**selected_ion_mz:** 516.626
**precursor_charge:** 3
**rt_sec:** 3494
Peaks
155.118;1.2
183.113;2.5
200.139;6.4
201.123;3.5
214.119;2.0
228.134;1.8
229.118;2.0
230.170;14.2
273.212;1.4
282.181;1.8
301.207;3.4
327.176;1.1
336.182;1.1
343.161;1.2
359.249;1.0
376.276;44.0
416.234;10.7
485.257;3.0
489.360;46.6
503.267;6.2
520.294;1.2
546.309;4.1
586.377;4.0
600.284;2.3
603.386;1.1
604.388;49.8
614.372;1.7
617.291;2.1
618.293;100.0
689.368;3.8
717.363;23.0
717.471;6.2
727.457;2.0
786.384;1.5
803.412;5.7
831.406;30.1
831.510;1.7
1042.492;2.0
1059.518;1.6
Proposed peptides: {"[TMT6plex]-ADSDVNIDLK[TMT6plex]": "near certain"}
Chemical formula: C61[13C]8H116N14[15N]2O23; Calculated mass: 1546.8608 Da; Intensity explained: 95%; Backbone bonds with an ion: 9 of 9; Protein match: Voltage-dependent anion-selective channel (porin, Q94920); Species: Drosophila melanogaster; Measured neutral mass: 1546.856 Da; Stretches of unproven order: none
Labelled peaks: internal NI-CO 200.139; internal ID-CO 201.123; internal VN 214.119; internal NI 228.134; internal ID 229.118; tag ion 230.170; a(1) 273.212; b(1) 301.207; internal NID 343.161; y(1)-NH3 359.249; y(1) 376.276; b(2) 416.234; b(3)-H2O 485.257; y(2) 489.360; b(3) 503.267; y(3)-H2O 586.377; b(4)-H2O 600.284; y(3) 604.388; b(4) 618.293; a(5) 689.368; b(5) 717.363; y(4) 717.471; a(6) 803.412; b(6) 831.406; y(5) 831.510; b(8)-NH3 1042.492; b(8) 1059.518

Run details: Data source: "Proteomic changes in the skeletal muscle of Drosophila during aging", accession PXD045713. The biological source of the sample is Drosophila melanogaster. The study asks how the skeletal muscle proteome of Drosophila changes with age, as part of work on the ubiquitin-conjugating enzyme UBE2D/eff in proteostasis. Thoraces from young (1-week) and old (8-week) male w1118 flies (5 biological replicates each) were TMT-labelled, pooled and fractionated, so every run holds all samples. The digestion used trypsin. MS2 spectra: HCD, acquired on Orbitrap Fusion.